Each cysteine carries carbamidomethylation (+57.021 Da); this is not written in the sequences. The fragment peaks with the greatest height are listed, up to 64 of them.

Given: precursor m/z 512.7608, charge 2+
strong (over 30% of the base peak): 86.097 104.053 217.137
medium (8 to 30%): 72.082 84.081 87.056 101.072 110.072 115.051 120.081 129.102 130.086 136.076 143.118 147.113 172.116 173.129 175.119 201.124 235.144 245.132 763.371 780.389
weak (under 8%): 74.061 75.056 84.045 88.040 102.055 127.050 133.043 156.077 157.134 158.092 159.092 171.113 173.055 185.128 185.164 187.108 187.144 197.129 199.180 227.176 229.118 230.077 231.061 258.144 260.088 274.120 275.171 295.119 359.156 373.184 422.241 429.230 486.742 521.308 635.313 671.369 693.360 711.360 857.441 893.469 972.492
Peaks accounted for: y1 (147.11); y2 (275.17); y3 (422.24); y4 (521.31); y6 (693.36); y7 (780.39); y8 (893.47); b2 (245.13); y1-H2O (129.10); y1-NH3 (130.09); y2-NH3 (258.14); a2 (217.14); int GD (173.06); int LS-CO (173.13); int LS (201.12); int SGD (260.09); int SGDV (359.16); Imm-V (72.08); Imm-Q-NH3 (84.05); Imm-K-NH3 (84.08); Imm-L/I (86.10); Imm-D (88.04); Imm-Q (101.07); Imm-M (104.05); Imm-F (120.08)
Candidate sequences:
1) MLSGDVFQK, probability 99%
PTMs: none; Chemical formula: C45H73N11O14S; Monoisotopic mass: 1023.5059 Da; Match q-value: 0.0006; Observed mass: 1023.507 Da; Termini: one end was not made by the enzyme; Residues the ladder does not order: G4-D5

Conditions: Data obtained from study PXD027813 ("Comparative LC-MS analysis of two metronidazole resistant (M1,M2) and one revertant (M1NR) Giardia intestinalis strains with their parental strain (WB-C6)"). In terms of species, the sample is from Giardia lamblia ATCC 50803. Recorded for this sample: material: trophozoite cells; medium: TYI-S-33; strain: WB-C6; genotype: parental, metronidazole sensitive. Digestion was done with trypsin. The instrument was Q Exactive Plus, and the fragmentation method was HCD.